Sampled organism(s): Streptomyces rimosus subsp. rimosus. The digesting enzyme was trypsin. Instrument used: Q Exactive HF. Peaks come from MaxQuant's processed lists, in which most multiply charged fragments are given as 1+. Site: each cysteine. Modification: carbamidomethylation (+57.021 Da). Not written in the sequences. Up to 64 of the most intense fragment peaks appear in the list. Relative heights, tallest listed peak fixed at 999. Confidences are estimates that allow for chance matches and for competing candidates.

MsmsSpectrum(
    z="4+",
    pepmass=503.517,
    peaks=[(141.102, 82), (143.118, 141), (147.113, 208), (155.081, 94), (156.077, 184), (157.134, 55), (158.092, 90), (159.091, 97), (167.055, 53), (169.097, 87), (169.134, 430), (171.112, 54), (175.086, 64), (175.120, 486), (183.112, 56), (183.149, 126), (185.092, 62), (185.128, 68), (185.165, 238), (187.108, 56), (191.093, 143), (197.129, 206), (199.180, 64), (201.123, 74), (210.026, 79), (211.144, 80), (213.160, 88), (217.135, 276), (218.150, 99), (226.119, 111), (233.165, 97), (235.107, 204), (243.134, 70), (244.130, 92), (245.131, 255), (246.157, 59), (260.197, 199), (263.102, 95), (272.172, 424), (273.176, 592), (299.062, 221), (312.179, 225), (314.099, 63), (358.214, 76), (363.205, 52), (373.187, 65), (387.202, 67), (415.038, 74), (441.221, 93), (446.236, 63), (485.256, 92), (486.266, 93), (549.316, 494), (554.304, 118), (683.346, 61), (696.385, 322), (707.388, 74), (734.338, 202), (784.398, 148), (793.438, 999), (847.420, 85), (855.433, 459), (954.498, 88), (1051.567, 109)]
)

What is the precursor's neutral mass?
Multiplying (m/z − 1.00728) by 4 gives a neutral mass of 2010.039 Da.

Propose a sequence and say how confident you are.
DFVDKEILPVATELEHR
ID confidence: very high, 99%

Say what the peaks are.
| m/z | ion |
|---|---|
| 158.09 | y(1)-NH3 |
| 175.12 | y(1) |
| 235.11 | a(2) |
| 263.10 | b(2) |
| 312.18 | y(2) |
| 441.22 | y(3) |
| 554.30 | y(4) |
| 683.35 | y(5) |
| 734.34 | b(6) |
| 784.40 | y(6) |
| 847.42 | b(7) |
| 855.43 | y(7) |
| 954.50 | y(8) |
| 1051.57 | y(9) |

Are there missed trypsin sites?
1 altogether: after K5.

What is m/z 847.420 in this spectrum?
m/z 847.420: b(7), the first 7 residues (DFVDKEI), charge 1+.

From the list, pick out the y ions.
y1, y2, y3, y4, y5, y6, y7, y8 and y9.

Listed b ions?
b2, b6 and b7.